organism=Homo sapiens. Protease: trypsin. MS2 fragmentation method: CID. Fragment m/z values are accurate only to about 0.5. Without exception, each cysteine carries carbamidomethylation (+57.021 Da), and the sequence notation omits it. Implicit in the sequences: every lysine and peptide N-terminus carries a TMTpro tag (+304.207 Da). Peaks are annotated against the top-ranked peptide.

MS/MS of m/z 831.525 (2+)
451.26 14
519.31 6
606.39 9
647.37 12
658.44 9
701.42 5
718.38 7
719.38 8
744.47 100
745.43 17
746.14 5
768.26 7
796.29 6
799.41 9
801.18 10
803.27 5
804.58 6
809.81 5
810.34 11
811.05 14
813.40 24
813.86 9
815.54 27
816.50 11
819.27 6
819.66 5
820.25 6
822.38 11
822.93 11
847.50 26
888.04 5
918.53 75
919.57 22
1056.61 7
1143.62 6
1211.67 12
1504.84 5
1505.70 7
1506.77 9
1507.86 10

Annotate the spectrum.
y1 +K at 451.26 | y3 +PV at 647.37 | y4 +P at 744.47 | y5 +A at 815.54 | y7 +LQ at 1056.61 | y8 +S at 1143.62 | b2 +TL at 519.31 | b3 +S at 606.39 | b4 +L at 719.38 | b5 +Q at 847.50 | b6 +A at 918.53 | b9 +PPV at 1211.67 | b4-H2O at 701.42 | prec-H2O++ at 822.38 | y4 13C at 745.43 | y5 13C at 816.50 | b6 13C at 919.57

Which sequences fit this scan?
TLSLQAPPVK
Match confidence: 99%

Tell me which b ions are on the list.
b2, b3, b4, b5, b6 and b9.

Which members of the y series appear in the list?
y1, y3, y4, y5, y7 and y8.

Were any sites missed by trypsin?
Missed cleavages: none.

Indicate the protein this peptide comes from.
Ras GTPase-activating protein 4 (RASA4, O43374), residues 560 to 569 (not unique: other genes encoding it, 1).